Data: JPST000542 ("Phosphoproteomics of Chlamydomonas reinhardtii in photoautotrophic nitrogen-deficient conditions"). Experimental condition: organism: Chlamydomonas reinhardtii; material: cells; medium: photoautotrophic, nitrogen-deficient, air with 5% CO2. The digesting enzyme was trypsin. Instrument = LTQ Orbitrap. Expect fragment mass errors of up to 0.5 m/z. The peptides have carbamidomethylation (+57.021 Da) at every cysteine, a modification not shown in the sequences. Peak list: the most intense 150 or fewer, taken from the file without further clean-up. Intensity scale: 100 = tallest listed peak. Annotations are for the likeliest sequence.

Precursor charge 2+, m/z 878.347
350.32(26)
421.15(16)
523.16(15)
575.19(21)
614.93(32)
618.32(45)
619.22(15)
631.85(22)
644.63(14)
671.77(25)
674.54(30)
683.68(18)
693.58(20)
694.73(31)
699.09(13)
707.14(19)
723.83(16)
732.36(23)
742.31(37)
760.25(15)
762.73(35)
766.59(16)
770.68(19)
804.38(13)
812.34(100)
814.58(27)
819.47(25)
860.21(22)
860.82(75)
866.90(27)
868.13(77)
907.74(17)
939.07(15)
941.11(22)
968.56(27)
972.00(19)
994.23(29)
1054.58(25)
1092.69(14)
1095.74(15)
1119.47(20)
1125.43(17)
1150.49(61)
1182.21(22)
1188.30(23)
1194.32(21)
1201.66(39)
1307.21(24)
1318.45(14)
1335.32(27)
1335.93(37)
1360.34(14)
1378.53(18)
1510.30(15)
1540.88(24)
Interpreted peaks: y12 1335.93, b3 350.32, b4 421.15, b7 766.59, b9 968.56
Proposed sequence: DM[+15.9949]SAPTM[+15.9949]DSPELANMN
Chance of being right: 99%
Mods: oxidation on M2 and oxidation on M7
Elemental formula: C68H110N18O30S3
Intensity explained: 8%
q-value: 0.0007